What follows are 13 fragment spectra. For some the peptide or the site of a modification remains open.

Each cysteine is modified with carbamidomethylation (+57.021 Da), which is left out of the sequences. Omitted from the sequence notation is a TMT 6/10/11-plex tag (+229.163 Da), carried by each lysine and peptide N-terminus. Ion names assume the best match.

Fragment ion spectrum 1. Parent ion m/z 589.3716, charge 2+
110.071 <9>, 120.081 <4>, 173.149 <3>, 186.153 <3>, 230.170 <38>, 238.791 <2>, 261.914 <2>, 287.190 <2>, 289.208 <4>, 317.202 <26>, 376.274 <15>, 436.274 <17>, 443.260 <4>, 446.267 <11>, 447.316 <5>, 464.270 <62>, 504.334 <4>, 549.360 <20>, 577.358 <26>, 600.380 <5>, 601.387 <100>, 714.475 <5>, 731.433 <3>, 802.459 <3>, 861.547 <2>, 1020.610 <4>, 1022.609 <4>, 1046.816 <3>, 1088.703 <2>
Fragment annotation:
230.170,tag ion
376.274,y(1)
436.274,a(2)
446.267,b(2)-H2O
447.316,y(2)
464.270,b(2)
504.334,y(3)
549.360,a(3)
577.358,b(3)
601.387,y(4)
714.475,y(5)
731.433,b(5)
802.459,b(6)
Top candidate: AYLPGAK
Estimated probability: 0.35
Alternatives: ALYPGAK 0.25
These differ by one swap of neighbours.

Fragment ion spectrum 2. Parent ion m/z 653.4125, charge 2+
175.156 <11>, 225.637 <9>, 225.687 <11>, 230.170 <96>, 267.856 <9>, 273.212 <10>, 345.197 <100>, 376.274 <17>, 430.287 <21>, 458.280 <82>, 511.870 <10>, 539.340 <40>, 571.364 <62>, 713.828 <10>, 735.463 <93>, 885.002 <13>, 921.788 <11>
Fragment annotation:
230.170,tag ion
345.197,b(1)
376.274,y(1)
430.287,a(2)
458.280,b(2)
571.364,b(3)
735.463,y(4)
Top candidate: DLIVM(ox)LK
Estimated probability: 0.45
Alternatives: nothing close

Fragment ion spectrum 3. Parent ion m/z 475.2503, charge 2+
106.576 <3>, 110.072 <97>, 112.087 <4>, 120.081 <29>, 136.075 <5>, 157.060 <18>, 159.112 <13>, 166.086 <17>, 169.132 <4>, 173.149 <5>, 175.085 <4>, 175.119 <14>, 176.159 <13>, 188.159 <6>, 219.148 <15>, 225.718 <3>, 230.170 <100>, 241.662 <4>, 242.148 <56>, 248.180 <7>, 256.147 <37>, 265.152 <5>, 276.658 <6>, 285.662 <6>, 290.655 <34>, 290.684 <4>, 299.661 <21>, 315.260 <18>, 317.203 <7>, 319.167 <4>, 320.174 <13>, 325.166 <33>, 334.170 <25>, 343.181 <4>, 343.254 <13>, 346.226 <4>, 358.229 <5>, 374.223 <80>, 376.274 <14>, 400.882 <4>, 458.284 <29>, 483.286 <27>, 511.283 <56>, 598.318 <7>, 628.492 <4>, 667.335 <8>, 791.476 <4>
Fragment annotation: no ion series assigned
Top candidate: none found

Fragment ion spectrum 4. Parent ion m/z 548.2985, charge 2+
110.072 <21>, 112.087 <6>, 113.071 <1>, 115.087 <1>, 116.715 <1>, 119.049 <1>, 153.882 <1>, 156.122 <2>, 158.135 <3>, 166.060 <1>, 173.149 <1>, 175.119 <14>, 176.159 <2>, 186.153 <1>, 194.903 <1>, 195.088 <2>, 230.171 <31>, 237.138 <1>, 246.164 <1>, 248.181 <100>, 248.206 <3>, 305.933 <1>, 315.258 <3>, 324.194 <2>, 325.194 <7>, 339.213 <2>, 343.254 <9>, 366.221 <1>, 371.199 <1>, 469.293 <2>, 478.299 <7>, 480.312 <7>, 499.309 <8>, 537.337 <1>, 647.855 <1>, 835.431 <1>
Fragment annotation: no ion series assigned
Top candidate: no peptide assigned

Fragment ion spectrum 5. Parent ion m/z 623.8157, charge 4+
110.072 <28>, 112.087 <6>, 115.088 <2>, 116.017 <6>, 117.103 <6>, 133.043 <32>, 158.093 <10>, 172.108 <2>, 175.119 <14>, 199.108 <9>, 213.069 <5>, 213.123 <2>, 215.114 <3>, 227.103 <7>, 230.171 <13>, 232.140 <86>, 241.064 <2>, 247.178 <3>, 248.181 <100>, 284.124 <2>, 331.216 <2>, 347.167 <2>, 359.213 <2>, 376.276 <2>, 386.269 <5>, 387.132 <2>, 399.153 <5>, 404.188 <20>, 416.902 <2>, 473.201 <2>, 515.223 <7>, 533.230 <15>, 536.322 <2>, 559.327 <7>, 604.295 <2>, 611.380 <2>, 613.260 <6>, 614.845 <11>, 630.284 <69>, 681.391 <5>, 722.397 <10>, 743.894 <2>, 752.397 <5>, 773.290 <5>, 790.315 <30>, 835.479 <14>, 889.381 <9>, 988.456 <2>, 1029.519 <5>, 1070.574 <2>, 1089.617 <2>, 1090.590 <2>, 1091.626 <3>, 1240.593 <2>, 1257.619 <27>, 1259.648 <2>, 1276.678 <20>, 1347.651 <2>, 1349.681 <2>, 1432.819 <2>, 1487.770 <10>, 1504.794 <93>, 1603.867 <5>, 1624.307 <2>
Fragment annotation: no ion series assigned
Top candidate: no confident match

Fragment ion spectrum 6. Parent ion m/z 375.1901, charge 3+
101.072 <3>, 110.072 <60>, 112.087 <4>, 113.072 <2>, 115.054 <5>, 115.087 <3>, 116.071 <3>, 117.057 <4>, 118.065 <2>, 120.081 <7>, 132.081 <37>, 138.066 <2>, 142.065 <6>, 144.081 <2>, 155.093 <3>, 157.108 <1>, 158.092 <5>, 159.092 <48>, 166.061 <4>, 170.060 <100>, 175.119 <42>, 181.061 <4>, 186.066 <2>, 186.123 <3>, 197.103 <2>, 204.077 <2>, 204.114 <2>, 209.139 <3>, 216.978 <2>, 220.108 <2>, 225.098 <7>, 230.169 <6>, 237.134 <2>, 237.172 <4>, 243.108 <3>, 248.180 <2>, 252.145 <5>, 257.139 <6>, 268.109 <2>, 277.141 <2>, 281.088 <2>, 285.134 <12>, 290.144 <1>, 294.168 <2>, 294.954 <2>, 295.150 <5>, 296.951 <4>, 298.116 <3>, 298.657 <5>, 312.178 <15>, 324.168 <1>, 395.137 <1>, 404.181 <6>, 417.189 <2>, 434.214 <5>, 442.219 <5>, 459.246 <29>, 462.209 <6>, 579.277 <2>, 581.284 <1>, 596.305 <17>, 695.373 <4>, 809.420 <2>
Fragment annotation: no ion series assigned
Top candidate: unassigned

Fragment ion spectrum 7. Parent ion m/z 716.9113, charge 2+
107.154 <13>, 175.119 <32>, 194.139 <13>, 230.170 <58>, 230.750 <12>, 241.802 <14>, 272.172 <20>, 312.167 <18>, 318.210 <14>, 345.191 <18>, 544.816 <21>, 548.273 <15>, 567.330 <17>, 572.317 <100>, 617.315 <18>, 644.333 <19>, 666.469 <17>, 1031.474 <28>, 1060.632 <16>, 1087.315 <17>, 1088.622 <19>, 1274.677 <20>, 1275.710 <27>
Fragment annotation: no ion series assigned
Top candidate: unidentified

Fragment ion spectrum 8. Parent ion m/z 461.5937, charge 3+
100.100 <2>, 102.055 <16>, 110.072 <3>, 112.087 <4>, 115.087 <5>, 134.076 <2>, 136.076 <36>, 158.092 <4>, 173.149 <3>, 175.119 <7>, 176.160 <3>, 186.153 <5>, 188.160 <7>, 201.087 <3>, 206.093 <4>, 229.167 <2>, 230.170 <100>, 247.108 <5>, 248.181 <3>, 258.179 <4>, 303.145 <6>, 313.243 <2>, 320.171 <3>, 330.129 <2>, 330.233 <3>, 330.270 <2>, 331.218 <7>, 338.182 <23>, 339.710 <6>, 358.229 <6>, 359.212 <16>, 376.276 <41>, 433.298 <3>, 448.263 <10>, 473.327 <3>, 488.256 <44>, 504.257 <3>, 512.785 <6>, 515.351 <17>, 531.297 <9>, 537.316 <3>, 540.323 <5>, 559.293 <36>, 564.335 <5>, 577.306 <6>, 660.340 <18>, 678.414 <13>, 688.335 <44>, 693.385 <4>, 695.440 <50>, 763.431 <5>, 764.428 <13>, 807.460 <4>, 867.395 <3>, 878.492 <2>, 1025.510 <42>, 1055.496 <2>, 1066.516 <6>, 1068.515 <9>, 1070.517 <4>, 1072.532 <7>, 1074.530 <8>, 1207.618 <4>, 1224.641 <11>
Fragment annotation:
102.055,E immonium
112.087,R-NH3 immonium
136.076,Y immonium
201.087,int. EA
230.170,tag ion
258.179,y(2)-NH3²⁺
320.171,int. YR
330.129,int. EAE
331.218,a(1)
339.710,y(3)-NH3²⁺
359.212,b(1)
376.276,y(1)
448.263,y(5)²⁺
488.256,b(2)
504.257,b(6)²⁺
512.785,y(6)²⁺
515.351,y(2)-NH3
531.297,a(3)
559.293,b(3)
660.340,a(4)
678.414,y(3)-NH3
688.335,b(4)
695.440,y(3)
807.460,y(4)-NH3
878.492,y(5)-NH3
Top candidate: EEAEYRK
Estimated probability: 0.75
Alternatives: nothing close

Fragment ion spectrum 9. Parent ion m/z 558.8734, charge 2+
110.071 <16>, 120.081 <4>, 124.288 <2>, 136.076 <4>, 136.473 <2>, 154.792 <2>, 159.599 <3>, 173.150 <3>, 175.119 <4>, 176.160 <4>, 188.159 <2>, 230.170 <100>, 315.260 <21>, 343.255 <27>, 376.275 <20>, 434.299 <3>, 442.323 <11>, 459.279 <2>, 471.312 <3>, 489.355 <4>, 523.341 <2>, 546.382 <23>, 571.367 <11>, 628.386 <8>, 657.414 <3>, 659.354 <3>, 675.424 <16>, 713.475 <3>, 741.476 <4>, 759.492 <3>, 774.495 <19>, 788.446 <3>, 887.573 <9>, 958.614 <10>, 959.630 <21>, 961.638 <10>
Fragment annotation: no ion series assigned
Top candidate: unassigned

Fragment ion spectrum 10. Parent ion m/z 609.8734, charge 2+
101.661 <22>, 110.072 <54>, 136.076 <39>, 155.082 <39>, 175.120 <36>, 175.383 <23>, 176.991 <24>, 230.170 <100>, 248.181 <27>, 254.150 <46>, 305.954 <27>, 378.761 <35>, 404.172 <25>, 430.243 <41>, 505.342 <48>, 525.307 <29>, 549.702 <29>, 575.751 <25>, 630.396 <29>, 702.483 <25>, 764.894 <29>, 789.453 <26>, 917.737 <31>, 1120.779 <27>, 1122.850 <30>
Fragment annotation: no ion series assigned
Top candidate: not identified

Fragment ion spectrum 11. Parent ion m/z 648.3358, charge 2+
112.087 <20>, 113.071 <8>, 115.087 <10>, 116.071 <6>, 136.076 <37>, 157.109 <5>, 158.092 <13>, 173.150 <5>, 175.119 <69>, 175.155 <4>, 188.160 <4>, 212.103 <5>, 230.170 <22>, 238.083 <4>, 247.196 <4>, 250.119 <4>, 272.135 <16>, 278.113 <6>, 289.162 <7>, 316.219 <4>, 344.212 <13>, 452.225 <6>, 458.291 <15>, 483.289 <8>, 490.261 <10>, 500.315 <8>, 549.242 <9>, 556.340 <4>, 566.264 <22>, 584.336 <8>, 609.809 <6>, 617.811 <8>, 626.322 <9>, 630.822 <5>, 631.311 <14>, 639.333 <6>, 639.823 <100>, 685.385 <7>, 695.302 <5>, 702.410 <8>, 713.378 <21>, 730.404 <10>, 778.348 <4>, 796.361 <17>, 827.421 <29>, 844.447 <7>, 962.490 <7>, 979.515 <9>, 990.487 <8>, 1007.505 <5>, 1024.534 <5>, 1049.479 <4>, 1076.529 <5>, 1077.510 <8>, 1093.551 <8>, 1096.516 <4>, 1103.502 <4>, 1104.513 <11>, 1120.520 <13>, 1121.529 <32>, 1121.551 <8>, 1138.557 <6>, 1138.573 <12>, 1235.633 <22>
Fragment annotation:
112.087,R-NH3 immonium
136.076,Y immonium
157.109,y(1)-H2O
158.092,y(1)-NH3
175.119,y(1)
230.170,tag ion
250.119,int. NY-CO
272.135,y(2)-NH3
278.113,int. NY
289.162,y(2)
316.219,a(1)
344.212,b(1)
452.225,y(3)
483.289,b(2)-NH3
500.315,b(2)
549.242,y(4)-NH3
566.264,y(4)
584.336,b(3)-NH3
639.333,precursor-H2O²⁺
639.823,precursor-NH3²⁺
695.302,y(5)
702.410,a(4)
713.378,b(4)-NH3
730.404,b(4)
778.348,y(6)-H2O
796.361,y(6)
827.421,b(5)-NH3
844.447,b(5)
979.515,a(6)
990.487,b(6)-NH3
1007.505,b(6)
1093.551,a(7)
1104.513,b(7)-NH3
1121.551,b(7)
Top candidate: NRTENYNR
Estimated probability: 0.95
Alternatives: nothing close

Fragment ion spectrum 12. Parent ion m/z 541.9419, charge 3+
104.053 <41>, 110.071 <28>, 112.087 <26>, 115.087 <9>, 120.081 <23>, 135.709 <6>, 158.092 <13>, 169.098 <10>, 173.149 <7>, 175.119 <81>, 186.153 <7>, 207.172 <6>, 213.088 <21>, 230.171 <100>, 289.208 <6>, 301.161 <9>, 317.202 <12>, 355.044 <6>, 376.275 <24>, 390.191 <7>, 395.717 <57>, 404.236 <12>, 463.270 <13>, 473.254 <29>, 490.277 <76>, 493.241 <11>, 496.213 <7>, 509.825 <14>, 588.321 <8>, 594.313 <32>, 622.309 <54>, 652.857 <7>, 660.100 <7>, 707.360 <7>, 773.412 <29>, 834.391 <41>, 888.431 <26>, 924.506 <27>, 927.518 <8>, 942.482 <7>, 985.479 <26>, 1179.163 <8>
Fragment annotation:
104.053,M immonium
112.087,R-NH3 immonium
120.081,F immonium
158.092,y(1)-NH3
169.098,int. PA
175.119,y(1)
213.088,int. PD
230.171,tag ion
289.208,a(1)
301.161,int. SGR
317.202,b(1)
395.717,y(7)²⁺
404.236,b(2)
463.270,a(3)
473.254,b(3)-H2O
490.277,y(4)
493.241,y(9)-NH3²⁺
594.313,a(4)
622.309,b(4)
773.412,y(7)-NH3
834.391,b(6)
888.431,y(8)-NH3
985.479,y(9)-NH3
Top candidate: SSSMPDSGRPAFR
Estimated probability: 0.90
Alternatives: nothing close

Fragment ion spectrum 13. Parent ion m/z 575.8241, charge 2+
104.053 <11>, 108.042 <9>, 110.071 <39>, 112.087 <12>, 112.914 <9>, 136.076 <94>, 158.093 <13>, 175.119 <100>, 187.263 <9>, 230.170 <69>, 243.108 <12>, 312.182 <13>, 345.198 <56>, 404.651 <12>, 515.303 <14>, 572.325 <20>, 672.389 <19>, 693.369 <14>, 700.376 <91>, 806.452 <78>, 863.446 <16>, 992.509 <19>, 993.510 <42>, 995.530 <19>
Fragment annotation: no ion series assigned
Top candidate: unknown

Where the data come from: Taxon: Homo sapiens. Kinobeads competition pull-down with PARP inhibitors (olaparib, talazoparib, niraparib) in a lysate mix of human cell lines and placenta, in a 9-point dose-response with TMT quantification. The aim is to find kinase off-targets of each inhibitor. Digestion enzyme: trypsin.